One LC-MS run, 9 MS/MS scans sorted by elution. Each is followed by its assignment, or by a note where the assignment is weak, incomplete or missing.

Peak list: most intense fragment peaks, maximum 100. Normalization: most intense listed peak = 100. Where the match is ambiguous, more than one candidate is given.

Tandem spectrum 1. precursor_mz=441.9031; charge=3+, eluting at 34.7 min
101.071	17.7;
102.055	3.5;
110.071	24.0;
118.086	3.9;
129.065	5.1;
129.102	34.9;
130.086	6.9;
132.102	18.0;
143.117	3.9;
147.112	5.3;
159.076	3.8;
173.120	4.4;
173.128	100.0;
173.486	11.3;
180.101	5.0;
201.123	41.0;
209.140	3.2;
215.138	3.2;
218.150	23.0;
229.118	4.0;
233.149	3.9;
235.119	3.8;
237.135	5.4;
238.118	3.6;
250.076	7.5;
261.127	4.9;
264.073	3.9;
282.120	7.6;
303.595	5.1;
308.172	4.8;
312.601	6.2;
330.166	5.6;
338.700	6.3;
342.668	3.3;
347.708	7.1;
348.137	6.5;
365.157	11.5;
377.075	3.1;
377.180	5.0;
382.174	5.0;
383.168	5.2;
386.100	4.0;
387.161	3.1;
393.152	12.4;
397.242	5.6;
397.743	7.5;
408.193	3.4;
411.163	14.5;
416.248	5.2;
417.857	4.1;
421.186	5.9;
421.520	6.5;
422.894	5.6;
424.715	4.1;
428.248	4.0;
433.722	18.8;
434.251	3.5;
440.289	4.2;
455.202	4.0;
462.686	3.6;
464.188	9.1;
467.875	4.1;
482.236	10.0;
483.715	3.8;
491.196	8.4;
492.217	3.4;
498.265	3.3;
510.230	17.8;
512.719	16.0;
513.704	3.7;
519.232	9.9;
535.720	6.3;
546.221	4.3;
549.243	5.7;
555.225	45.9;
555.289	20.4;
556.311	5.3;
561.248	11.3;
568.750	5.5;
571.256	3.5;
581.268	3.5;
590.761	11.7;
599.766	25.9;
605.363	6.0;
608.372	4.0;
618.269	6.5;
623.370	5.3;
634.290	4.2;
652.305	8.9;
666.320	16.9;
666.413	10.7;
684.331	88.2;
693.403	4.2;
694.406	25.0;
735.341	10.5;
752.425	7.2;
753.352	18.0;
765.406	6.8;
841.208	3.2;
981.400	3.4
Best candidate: unknown

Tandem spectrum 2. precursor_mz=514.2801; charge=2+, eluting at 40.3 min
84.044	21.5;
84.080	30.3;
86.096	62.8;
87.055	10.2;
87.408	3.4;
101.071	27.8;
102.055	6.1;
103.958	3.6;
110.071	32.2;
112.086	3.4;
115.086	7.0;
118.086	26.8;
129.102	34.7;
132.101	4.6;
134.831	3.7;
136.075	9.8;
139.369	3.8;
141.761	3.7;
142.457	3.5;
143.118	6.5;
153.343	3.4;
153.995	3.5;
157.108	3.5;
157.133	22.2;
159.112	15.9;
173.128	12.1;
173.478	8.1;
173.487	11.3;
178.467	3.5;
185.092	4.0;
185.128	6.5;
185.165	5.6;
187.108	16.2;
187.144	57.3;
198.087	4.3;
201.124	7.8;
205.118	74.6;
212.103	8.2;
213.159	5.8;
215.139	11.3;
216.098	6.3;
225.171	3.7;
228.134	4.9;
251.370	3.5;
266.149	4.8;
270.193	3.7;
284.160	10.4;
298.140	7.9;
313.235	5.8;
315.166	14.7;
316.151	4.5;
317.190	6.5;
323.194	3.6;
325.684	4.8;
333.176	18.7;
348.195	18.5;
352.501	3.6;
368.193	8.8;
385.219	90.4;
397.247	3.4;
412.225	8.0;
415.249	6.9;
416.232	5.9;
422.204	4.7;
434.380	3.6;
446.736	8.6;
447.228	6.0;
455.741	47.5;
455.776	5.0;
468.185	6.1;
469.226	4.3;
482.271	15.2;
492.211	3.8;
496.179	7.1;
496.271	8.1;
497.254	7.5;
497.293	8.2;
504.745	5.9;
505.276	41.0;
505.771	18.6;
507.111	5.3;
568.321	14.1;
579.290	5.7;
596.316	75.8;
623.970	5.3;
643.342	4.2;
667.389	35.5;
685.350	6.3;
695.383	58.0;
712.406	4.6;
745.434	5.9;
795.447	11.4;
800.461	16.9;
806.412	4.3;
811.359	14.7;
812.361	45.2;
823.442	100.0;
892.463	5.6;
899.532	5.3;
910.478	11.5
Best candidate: KLQNPNQSV [0.80]; else something unlisted [0.20]
Explained peaks: 118.086 is y1, 205.118 is y2, 333.176 is y3, 695.383 is b6, 348.195 is b6++, 823.442 is b7, 412.225 is b7++, 910.478 is b8, 455.741 is b8++, 187.108 is y2-H2O, 315.166 is y3-H2O, 316.151 is y3-NH3, 806.412 is b7-NH3, 892.463 is b8-H2O, 446.736 is b8-H2O++, 667.389 is a6, 795.447 is a7, 505.276 is parent-H2O++, 505.771 is parent-NH3++, 84.044 is imm Q-NH3, 84.080 is imm K-NH3, 86.096 is imm L/I, 87.055 is imm N, 101.071 is imm Q

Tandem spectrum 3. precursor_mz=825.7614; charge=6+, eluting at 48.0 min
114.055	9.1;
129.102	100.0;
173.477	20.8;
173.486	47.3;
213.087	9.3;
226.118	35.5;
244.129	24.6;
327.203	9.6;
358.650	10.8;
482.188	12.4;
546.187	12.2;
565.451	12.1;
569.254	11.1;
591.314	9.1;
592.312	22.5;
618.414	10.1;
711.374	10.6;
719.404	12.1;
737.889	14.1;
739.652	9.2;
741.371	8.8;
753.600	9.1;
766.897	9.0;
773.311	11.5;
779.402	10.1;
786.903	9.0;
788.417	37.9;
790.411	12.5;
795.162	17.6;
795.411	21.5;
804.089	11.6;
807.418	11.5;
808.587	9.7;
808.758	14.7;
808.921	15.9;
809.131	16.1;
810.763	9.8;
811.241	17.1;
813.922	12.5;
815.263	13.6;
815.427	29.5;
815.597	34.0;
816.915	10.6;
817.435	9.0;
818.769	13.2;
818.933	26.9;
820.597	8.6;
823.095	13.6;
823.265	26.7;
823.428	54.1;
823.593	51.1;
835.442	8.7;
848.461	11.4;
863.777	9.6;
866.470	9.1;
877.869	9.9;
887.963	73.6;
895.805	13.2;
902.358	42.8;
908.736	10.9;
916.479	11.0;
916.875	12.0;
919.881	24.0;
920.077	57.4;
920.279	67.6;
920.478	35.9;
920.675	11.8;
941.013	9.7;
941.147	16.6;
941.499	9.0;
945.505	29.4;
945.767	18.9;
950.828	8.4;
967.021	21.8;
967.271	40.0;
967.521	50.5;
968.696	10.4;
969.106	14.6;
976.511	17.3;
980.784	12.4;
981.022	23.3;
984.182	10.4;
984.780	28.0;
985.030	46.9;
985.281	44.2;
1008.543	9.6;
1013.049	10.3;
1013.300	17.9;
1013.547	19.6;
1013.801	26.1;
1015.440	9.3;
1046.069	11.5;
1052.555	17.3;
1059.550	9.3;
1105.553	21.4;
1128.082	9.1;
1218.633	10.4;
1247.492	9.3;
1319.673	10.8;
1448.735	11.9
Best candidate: unidentified

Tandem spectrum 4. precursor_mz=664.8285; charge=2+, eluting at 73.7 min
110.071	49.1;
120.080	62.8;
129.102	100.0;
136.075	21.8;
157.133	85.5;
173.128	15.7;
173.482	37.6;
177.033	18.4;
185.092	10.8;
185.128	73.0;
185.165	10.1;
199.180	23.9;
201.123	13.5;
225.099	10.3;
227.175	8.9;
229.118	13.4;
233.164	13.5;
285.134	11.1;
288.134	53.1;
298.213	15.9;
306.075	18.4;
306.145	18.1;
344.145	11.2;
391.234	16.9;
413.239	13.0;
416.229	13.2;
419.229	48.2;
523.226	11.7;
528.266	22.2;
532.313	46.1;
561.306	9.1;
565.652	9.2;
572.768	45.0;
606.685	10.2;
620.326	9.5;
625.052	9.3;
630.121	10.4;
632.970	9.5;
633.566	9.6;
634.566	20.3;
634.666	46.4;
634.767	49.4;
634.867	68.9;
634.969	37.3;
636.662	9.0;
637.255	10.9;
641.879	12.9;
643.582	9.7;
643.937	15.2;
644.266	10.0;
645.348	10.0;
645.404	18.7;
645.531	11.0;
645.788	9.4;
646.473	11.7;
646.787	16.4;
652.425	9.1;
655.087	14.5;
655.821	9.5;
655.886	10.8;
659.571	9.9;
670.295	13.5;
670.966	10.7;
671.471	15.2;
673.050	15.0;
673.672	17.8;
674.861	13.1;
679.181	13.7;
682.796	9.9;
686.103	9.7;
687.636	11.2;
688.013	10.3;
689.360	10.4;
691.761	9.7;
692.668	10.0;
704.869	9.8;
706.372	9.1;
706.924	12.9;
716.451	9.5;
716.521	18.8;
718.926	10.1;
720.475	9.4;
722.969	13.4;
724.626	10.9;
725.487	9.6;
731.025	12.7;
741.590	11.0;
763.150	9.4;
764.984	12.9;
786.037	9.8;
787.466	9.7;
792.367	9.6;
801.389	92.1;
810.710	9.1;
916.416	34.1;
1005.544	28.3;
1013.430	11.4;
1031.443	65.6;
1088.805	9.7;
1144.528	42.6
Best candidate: ALLDDPSNSHFI [0.90]
Order not fixed by the main ion series: A1-L2, P6-S9, H10-I12
Explained peaks: 416.229 is y3, 801.389 is y7, 916.416 is y8, 1031.443 is y9, 1144.528 is y10, 572.768 is y10++, 185.128 is b2, 298.213 is b3, 413.239 is b4, 528.266 is b5, 1013.430 is y9-H2O, 157.133 is a2, 655.821 is parent-H2O++, 344.145 is LDD internal, 523.226 is PSNSH internal, 670.295 is PSNSHF internal, 110.071 is imm H, 120.080 is imm F

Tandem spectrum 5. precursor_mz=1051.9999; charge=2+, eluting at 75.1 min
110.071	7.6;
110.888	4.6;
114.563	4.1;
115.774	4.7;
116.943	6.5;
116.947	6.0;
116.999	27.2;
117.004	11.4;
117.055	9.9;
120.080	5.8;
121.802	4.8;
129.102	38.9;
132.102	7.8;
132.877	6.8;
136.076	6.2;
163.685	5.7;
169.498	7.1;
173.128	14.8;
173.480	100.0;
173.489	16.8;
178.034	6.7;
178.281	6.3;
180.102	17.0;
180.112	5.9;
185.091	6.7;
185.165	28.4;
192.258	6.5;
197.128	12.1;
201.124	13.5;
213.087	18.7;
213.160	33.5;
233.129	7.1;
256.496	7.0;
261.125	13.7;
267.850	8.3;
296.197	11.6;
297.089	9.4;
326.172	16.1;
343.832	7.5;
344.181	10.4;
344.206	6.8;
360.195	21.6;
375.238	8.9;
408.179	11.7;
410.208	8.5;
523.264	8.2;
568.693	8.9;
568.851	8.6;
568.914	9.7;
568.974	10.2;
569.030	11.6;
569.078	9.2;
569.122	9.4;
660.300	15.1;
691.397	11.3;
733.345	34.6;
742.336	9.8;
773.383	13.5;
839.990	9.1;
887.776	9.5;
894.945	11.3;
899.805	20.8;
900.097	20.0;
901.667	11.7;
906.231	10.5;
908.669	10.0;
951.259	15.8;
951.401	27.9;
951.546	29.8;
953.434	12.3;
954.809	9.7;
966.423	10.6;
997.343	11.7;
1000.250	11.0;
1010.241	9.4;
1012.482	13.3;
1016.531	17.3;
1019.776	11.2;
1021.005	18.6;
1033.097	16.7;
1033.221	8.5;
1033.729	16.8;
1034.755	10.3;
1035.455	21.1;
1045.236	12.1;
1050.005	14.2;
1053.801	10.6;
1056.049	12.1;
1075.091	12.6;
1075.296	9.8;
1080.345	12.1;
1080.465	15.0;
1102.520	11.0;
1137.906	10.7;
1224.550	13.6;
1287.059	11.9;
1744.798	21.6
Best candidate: unidentified

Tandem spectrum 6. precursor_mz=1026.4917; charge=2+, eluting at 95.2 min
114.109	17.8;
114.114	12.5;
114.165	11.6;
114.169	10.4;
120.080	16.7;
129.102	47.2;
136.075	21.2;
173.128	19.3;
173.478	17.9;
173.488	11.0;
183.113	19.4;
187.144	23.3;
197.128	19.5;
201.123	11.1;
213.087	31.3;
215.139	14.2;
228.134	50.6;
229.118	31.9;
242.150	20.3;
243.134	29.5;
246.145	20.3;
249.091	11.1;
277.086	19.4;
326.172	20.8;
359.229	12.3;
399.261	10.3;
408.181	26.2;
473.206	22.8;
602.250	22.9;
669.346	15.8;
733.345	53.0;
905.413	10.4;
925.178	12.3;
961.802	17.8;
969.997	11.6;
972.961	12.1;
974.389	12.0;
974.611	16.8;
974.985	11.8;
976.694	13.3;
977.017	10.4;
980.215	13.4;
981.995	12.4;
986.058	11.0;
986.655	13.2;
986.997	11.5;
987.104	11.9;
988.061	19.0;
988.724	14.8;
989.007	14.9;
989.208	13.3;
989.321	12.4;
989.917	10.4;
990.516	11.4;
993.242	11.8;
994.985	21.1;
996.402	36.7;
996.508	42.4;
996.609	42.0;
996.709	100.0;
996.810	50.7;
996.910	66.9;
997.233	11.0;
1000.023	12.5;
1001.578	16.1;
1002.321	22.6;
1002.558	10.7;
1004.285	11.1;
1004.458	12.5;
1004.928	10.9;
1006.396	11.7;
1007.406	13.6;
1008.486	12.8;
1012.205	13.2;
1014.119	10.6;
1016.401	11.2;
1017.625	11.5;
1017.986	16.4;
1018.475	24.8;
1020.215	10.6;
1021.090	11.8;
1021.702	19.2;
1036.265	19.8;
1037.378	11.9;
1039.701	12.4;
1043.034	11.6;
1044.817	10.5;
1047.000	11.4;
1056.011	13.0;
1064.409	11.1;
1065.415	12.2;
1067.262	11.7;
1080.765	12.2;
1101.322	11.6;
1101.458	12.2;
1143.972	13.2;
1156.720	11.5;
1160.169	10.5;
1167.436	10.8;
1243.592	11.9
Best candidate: unknown

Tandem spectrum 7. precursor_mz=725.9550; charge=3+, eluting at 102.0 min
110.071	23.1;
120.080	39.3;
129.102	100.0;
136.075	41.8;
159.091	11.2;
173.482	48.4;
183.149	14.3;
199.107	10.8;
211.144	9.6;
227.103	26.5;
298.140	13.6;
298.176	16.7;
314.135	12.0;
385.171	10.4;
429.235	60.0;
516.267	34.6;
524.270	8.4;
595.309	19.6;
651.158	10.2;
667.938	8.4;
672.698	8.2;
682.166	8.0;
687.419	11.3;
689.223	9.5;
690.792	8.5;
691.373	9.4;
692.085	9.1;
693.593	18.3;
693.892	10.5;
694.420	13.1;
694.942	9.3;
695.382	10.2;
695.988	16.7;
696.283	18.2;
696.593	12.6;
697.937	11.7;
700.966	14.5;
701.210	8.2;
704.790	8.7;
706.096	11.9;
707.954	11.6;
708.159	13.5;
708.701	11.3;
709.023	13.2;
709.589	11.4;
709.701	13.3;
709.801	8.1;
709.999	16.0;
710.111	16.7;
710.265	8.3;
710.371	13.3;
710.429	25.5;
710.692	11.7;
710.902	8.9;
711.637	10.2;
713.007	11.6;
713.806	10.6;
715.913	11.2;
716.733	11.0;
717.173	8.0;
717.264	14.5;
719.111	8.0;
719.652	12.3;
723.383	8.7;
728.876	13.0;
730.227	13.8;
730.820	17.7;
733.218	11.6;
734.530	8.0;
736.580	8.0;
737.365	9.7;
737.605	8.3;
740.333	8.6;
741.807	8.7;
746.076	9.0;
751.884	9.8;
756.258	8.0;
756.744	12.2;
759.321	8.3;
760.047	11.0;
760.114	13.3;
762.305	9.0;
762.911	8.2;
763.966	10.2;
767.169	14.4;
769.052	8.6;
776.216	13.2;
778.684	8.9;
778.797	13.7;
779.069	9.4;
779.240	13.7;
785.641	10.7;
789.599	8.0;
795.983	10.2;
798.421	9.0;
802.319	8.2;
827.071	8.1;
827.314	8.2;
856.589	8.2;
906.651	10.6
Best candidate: no reliable match

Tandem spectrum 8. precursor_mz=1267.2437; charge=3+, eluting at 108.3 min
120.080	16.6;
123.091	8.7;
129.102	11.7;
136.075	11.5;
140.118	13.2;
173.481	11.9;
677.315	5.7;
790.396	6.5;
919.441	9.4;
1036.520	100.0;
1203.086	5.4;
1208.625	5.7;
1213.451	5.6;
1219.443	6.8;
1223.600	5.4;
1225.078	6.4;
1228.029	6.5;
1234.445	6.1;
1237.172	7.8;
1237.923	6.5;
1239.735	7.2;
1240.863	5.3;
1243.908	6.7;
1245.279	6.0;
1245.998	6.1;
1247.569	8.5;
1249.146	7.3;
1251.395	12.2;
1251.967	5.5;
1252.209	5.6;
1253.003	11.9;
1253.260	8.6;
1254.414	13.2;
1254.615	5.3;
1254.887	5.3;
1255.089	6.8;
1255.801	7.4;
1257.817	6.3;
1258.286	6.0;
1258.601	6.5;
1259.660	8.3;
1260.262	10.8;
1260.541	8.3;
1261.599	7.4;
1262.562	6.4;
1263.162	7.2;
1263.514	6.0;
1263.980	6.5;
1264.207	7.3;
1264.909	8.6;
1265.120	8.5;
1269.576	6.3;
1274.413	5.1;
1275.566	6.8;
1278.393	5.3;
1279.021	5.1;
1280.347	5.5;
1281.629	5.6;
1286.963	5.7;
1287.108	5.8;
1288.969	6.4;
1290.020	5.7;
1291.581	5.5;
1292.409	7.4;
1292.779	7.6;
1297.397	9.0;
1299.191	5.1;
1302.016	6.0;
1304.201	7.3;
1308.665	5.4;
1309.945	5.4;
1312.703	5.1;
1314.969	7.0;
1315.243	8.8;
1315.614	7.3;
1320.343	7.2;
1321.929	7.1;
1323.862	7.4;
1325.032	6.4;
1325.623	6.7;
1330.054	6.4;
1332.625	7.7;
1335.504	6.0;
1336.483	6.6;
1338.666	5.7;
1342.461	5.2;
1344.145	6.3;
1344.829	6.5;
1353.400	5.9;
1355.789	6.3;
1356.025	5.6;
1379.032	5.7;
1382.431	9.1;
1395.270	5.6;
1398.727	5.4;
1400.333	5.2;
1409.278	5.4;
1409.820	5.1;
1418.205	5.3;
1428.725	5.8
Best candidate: unknown

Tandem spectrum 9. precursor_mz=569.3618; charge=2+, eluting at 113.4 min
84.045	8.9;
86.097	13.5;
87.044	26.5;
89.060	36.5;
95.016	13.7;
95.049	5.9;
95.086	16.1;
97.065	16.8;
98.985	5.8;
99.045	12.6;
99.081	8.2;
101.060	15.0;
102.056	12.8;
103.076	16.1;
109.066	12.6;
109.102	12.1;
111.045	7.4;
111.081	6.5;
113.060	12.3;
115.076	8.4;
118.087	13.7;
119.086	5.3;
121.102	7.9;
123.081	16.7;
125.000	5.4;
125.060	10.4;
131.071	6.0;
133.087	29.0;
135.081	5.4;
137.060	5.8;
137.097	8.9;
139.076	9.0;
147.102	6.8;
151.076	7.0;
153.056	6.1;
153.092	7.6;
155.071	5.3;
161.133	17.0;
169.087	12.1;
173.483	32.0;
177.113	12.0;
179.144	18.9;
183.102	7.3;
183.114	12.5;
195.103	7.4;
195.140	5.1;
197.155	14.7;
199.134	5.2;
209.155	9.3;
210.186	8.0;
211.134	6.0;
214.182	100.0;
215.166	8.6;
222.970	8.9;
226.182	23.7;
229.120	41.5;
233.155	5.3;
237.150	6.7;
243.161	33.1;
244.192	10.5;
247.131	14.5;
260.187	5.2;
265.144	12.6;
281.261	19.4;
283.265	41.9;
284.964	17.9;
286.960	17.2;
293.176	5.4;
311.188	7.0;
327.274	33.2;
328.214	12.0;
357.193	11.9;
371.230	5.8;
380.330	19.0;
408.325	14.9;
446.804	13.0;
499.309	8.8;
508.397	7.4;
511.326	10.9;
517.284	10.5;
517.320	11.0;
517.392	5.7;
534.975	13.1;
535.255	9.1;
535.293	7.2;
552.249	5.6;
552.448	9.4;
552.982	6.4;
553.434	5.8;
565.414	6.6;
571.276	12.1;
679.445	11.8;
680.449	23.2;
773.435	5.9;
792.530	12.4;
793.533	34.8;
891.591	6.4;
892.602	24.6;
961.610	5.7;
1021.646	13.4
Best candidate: no reliable match

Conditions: Sample source (organism): Homo sapiens. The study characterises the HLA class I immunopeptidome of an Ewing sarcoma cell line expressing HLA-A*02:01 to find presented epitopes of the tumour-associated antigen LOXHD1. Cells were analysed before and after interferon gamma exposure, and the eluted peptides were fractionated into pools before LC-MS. Experimental condition: run type: fraction series; strain: SK-N-MC expressing HLA-A*02:01; material: cells; health: Ewing sarcoma; treatment: interferon gamma; dose: 100 IU/mL; time: 24 h; extract: HLA class I peptides (bb7.2 immunoprecipitation); fraction: 3. The spectra come from peptides that were not subjected to protease digestion. Spectra were recorded on Orbitrap Fusion using HCD fragmentation.